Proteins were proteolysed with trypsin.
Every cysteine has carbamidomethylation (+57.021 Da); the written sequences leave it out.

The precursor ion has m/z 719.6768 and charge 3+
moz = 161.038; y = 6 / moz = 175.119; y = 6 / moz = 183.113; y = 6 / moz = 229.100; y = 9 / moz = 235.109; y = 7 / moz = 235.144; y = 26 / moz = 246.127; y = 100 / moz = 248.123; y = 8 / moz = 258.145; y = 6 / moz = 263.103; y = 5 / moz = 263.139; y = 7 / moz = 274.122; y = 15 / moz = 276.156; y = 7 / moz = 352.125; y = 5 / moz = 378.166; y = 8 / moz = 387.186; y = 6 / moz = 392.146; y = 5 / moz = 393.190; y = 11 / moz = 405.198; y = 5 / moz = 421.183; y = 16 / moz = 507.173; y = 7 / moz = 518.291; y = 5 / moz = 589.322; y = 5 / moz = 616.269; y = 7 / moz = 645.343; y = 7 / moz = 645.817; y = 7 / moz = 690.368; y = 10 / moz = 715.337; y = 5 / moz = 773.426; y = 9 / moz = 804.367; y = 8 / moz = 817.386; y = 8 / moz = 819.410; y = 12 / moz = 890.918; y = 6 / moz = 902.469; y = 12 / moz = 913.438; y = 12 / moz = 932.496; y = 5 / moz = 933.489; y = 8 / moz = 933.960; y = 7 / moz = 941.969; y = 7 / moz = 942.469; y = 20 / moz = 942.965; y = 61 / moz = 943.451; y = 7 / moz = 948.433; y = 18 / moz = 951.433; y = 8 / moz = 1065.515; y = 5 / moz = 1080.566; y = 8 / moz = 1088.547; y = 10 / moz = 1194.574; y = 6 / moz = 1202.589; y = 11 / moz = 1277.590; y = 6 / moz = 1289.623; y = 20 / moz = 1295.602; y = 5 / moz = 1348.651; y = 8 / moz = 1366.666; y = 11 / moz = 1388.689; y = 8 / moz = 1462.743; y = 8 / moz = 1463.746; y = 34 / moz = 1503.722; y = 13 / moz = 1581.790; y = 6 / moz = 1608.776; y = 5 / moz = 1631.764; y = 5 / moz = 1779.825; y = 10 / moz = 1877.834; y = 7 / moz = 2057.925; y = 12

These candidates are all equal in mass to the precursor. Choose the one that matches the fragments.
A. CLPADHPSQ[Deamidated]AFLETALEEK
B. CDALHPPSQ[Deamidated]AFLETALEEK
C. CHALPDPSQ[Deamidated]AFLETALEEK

A
How many b and y ions does each candidate match? 11 for A, 9 for B and 9 for C.

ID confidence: good
Interpreted peaks: {"a2": 246.127, "y2-H2O": 258.145, "b2": 274.122, "y2": 276.156, "y3-H2O": 387.186, "y3": 405.198, "int(PADH)": 421.183, "y4": 518.291, "y5": 589.322, "y6": 690.368, "y7": 819.410, "y8": 932.496, "y17-NH3++": 933.960, "y17++": 942.469, "y12-H2O": 1348.651, "y12": 1366.666, "y13": 1463.746}